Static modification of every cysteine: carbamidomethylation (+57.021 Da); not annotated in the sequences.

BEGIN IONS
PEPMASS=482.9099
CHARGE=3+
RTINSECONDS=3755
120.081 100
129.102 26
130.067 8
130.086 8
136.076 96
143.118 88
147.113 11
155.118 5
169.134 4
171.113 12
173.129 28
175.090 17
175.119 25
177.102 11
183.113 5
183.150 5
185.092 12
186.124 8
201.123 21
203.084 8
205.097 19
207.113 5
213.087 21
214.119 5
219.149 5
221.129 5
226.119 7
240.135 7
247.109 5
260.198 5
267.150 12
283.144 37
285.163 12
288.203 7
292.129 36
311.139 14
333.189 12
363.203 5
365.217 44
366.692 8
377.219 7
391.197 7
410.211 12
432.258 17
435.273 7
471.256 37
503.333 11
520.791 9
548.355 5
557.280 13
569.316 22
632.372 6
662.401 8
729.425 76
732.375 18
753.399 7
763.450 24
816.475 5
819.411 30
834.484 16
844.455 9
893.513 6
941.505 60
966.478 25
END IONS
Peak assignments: 175.119 = y1+ +R, 333.189 = y3+ +SA, 432.258 = y4+ +V, 569.316 = y5+ +H, 285.163 = y5++, 732.375 = y6+ +Y, 366.692 = y6++, 819.411 = y7+ +S, 410.211 = y7++, 966.478 = y8+ +F, 557.280 = y9++ +F, 171.113 = b2+ +GI, 143.118 = a2+, 283.144 = YF-CO internal, 311.139 = YF internal, 120.081 = imm(F), 136.076 = imm(Y)
Best candidate: GIYFFSYHVSAR
Confidence in the match: 99%
Competing matches: none found
Monoisotopic mass: 1445.7092 Da | Precursor mass error: -0.9 ppm | Cleavages seen: 9 of 11 | From protein: Complement C1q B chain (c1qb, A0A8C4EPF4) | Residues: 167-178 | Precursor neutral mass: 1445.708 Da | Stretches of unproven order: G1-I2, S10-A11

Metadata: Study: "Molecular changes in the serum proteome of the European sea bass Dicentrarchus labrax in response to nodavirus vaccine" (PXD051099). The sample is from Dicentrarchus labrax. The proteins underwent trypsin digestion. Source instrument: Orbitrap Exploris 480.